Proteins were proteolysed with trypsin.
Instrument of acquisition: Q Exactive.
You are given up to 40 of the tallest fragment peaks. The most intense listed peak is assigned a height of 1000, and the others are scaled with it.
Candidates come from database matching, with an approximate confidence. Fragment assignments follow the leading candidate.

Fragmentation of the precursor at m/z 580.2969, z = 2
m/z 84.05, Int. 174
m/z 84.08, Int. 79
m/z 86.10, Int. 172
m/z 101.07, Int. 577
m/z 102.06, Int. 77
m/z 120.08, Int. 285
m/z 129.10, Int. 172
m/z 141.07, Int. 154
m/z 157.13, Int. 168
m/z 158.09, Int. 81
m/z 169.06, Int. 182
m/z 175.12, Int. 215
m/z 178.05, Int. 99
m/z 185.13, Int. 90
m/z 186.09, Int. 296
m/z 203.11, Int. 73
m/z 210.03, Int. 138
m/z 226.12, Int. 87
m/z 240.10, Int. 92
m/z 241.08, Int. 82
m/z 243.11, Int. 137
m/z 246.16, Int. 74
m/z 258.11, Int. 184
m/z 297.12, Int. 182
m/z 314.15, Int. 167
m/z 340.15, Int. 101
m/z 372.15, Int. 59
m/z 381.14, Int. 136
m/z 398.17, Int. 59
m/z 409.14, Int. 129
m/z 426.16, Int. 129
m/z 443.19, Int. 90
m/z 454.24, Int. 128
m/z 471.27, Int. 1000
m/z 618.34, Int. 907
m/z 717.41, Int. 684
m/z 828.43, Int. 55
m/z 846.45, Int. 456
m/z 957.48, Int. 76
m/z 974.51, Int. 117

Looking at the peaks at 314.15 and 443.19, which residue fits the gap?
The step is 129.04; glutamate (E) has residue mass 129.04 and matches it.

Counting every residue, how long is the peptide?
A total of 10 residues.

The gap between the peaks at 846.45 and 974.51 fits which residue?
The two peaks differ by 128.06; this matches glutamine (Q), residue mass 128.06.

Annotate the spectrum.
y1 175.12, y2 246.16, y4 471.27, y5 618.34, y6 717.41, y7 846.45, y8 974.51, b2 186.09, b3 314.15, b4 443.19, y4-NH3 454.24, y7-H2O 828.43, y8-NH3 957.48, b2-NH3 169.06, b3-NH3 297.12, b4-NH3 426.16, a2 158.09, internal-PQ 226.12, internal-QE-H2O 240.10, internal-NQ 243.11, internal-QE 258.11, internal-NQE 372.15, imm E-H2O 84.05, imm Q 101.07, imm E 102.06, imm F 120.08

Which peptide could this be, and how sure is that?
ANQEVFPQAR (prob. 0.99)

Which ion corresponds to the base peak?
Assignment for m/z 471.27: y4, i.e. the last 4 residues (PQAR), charge 1+.

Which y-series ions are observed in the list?
y1, y2, y4, y5, y6, y7 and y8.